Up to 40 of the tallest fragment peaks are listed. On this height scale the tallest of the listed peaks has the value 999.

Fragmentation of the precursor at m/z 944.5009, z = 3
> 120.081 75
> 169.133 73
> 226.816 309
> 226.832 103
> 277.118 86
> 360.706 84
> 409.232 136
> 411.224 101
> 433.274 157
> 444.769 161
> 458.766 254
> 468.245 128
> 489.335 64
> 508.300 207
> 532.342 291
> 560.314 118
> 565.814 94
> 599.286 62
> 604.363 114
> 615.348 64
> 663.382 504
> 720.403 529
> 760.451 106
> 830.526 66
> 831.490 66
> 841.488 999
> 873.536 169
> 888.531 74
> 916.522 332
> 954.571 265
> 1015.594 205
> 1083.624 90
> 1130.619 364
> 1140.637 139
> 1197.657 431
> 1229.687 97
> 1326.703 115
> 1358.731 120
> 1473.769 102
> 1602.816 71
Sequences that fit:
1. (+304.21)-QVMGPVVDVEFEGGELPAINSALR 99%
PTMs: a TMTpro tag on the N-terminus
Formula: C119[13C]7H204N30[15N]2O39S
Calculated mass: 2830.4860 Da
Matched intensity: 70%
Cleavages seen: 16 of 23
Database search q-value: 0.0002
Measured neutral mass: 2830.481 Da
Fragment annotation:
imm F	120.081
int. EF	277.118
int. PVVD	411.224
b_1	433.274
b_2	532.342
y_5	560.314
b_3	663.382
b_4	720.403
y_8	841.488
a_6	888.531
b_6	916.522
y_9	954.571
b_7	1015.594
y_10	1083.624
b_8	1130.619
y_11	1140.637
y_12	1197.657
b_9	1229.687
y_13	1326.703
b_10	1358.731
y_14	1473.769
y_15	1602.816

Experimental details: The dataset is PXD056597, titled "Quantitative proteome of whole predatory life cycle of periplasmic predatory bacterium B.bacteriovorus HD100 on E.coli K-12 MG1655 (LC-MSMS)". The sample under study is from Bdellovibrio bacteriovorus HD100. Recorded for this sample: strain: HD100 and K-12 MG1655; material: cell pellet; genotype: wild type; medium: Ca/HEPES buffer. Protease for the digest: trypsin. The mass spectrometer used for acquisition was Orbitrap Fusion Lumos.